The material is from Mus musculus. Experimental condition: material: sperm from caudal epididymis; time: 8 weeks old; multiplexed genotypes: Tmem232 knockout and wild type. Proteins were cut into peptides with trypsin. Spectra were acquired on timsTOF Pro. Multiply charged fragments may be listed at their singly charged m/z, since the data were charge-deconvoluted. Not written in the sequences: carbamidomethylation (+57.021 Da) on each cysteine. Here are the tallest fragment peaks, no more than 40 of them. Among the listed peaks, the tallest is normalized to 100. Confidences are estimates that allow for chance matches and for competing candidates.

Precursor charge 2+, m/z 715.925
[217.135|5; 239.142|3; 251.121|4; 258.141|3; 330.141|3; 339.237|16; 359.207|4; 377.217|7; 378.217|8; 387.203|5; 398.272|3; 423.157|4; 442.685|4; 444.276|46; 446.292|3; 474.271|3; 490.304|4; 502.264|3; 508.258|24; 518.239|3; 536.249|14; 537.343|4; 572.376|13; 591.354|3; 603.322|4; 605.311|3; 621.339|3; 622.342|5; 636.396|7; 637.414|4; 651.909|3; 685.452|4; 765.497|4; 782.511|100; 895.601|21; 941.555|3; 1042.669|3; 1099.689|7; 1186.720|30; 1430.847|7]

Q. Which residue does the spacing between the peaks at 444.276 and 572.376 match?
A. The difference is 128.100, which corresponds to lysine (K), residue mass 128.095.

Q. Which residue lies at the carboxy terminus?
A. Lysine, K.

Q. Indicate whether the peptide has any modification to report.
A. No modifications to list.

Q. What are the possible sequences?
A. MLSGFIPLKPTVK
Posterior probability: 99%

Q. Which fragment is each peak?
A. 444.276 y4; 572.376 y5; 685.452 y6; 782.511 y7; 895.601 y8; 1042.669 y9; 1099.689 y10; 1186.720 y11; 536.249 b5; 765.497 y7-NH3; 518.239 b5-H2O; 217.135 a2; 508.258 a5; 1430.847 precursor; 339.237 int(PLK)